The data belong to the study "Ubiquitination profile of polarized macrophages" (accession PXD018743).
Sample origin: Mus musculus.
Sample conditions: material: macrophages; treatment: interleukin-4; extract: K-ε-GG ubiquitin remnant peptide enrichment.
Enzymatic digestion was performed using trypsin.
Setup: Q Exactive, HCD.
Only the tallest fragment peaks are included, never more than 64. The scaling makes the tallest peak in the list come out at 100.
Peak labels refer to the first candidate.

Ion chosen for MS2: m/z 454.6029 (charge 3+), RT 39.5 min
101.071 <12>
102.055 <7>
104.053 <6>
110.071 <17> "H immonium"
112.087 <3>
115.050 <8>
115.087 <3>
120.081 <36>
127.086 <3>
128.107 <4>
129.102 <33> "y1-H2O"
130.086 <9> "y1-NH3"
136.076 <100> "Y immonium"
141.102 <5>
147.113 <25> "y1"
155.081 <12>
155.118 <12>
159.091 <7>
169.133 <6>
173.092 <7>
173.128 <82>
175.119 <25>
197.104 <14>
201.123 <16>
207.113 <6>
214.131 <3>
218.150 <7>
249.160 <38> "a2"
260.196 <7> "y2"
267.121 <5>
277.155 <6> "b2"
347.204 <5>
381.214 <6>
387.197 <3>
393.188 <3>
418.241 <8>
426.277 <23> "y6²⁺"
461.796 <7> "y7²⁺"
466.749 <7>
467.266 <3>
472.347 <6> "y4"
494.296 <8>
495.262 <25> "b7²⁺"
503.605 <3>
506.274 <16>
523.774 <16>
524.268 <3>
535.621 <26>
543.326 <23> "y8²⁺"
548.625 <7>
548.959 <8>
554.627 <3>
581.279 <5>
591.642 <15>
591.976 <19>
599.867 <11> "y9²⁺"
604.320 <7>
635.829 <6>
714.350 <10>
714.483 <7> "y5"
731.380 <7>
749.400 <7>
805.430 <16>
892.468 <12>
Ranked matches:
1. YIYAHK[+114.0429]VLLK (99%)
PTMs: a diglycine remnant of ubiquitin on K6
Precursor mass error: +0.1 ppm
Protein match: RCC1 and BTB domain-containing protein 2 (Rcbtb2, Q99LJ7)
Residues: 404-413